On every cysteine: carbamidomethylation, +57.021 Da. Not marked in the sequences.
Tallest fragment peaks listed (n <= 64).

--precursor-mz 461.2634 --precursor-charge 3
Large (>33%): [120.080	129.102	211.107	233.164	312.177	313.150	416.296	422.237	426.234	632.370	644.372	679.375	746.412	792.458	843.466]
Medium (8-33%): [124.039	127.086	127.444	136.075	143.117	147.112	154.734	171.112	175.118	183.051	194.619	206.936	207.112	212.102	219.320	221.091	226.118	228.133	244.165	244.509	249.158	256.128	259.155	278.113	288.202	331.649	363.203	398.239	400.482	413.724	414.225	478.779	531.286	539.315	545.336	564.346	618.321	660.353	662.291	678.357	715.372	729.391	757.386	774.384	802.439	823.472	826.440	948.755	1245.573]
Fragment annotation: a1 127.09, y1-H2O 129.10, y1 147.11, a2 228.13, b2 256.13, b3 313.15, a4 398.24, y7-NH3 2+ 413.72, y3 416.30, y7 2+ 422.24, b4 426.23, y8 2+ 478.78, b5 539.32, y4 545.34, y5 632.37, y6-NH3 729.39, y6 746.41, y7-NH3 826.44, y7 843.47
Proposed peptide: [+26.0157]-QTGILPNSELRK 0.90
PTMs: an acetaldehyde adduct on the N-terminus | Theoretical neutral mass: 1380.7725 Da | Mass error: -3.0 ppm | Cleavages seen: 9 of 11 | Observed mass: 1380.768 Da

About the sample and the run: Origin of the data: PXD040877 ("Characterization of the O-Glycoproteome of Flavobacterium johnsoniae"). Sample: Flavobacterium johnsoniae UW101. Cells fractionated into membrane, soluble and culture fluid; SDS-PAGE, 12 gel bands excised, in-gel trypsin digestion; label-free LC-MS/MS on Orbitrap Fusion Lumos. Experimental condition: strain: UW101; extract: SDS-PAGE gel bands, trypsin digest. Enzyme used for proteolysis: trypsin. Run on Orbitrap Fusion Lumos.